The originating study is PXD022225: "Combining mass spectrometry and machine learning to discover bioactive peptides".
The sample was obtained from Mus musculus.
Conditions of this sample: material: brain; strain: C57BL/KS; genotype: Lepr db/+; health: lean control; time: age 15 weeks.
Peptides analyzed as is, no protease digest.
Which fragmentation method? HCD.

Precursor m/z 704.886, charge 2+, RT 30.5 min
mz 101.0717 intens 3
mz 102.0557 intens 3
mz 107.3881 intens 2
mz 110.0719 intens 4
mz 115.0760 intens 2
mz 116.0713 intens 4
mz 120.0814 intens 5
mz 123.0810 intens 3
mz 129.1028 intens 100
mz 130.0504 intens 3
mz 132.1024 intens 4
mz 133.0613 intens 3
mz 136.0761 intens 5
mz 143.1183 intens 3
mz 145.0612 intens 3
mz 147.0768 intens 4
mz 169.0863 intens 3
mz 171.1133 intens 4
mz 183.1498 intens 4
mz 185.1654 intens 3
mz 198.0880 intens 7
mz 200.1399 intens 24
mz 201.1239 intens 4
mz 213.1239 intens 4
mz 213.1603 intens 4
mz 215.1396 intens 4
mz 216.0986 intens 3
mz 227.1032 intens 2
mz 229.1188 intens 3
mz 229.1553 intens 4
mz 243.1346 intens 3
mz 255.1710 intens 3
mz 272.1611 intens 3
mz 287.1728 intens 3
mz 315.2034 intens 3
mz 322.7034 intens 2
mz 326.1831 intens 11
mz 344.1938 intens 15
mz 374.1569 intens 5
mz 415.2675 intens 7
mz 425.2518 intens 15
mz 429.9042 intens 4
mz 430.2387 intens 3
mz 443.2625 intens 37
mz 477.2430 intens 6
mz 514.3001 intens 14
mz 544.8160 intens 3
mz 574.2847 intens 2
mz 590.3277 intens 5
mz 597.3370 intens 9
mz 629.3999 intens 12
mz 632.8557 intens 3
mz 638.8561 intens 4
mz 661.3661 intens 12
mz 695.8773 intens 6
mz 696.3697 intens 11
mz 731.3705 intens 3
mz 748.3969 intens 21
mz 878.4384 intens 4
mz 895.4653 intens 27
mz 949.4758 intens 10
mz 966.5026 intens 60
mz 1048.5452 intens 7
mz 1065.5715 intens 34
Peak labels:
120.0814: imm F
133.0613: y(1)
143.1183: int(VA-CO)
145.0612: b(2)
171.1133: int(VA)
198.0880: b(3)-H2O
200.1399: int(AK)
216.0986: b(3)
272.1611: int(SAI)
287.1728: int(SAK)
326.1831: b(4)-H2O
344.1938: b(4)
415.2675: a(5)
425.2518: b(5)-H2O
443.2625: b(5)
477.2430: y(4)
514.3001: b(6)
544.8160: b(11)²⁺
590.3277: y(5)
597.3370: y(11)²⁺
632.8557: y(12)²⁺
638.8561: b(13)²⁺
661.3661: b(7)
695.8773: precursor-H2O²⁺
696.3697: precursor-NH3²⁺
731.3705: b(8)-NH3
748.3969: b(8)
878.4384: y(8)-NH3
895.4653: y(8)
949.4758: y(9)-NH3
966.5026: y(9)
1048.5452: y(10)-NH3
1065.5715: y(10)
Proposed sequence: GSAKVAFSAIRSTN
Certainty: 99%
Mods: none
Chemical formula: C60H101N19O20
Intensity explained: 65%
Cleavages seen: 11 of 13
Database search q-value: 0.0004
From protein: Cerebellin-1 (Cbln1, Q9R171)
Protein positions: 58-71
Protein's organism: Mus musculus